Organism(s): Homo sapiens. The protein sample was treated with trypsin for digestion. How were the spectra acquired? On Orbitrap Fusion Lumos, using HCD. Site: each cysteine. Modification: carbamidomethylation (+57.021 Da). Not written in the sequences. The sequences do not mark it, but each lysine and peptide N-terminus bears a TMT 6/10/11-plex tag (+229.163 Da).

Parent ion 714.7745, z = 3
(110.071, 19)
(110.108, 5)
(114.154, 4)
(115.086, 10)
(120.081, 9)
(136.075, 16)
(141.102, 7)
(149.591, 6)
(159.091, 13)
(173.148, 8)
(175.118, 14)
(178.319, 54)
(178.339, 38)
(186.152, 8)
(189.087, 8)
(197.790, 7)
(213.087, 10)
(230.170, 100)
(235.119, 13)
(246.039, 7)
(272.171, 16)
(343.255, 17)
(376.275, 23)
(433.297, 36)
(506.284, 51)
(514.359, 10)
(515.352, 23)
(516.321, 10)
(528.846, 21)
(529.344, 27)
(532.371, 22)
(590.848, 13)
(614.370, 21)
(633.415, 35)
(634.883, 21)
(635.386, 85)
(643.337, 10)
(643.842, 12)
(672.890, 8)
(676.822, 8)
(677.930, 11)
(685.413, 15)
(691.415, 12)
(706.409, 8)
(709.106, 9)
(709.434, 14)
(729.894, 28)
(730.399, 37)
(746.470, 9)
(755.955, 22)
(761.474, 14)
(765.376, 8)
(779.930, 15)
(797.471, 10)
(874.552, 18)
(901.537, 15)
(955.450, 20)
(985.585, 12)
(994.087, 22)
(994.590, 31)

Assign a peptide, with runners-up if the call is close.
LLKGGEPDLQTVGK [99%]

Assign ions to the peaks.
[(230.170, "cleaved tag"), (343.255, "b1"), (376.275, "y1"), (433.297, "y2"), (514.359, "y3-H2O"), (528.846, "b6^2"), (529.344, "b6^2 13C"), (532.371, "y3"), (633.415, "y4"), (634.883, "b8^2"), (709.106, "p-NH3^3"), (761.474, "y5"), (797.471, "b11-NH3^2"), (874.552, "y6")]

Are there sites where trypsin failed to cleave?
After K3; 1 in total.

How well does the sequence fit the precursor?
The m/z calculates to 714.7749, so the error is -0.5 ppm.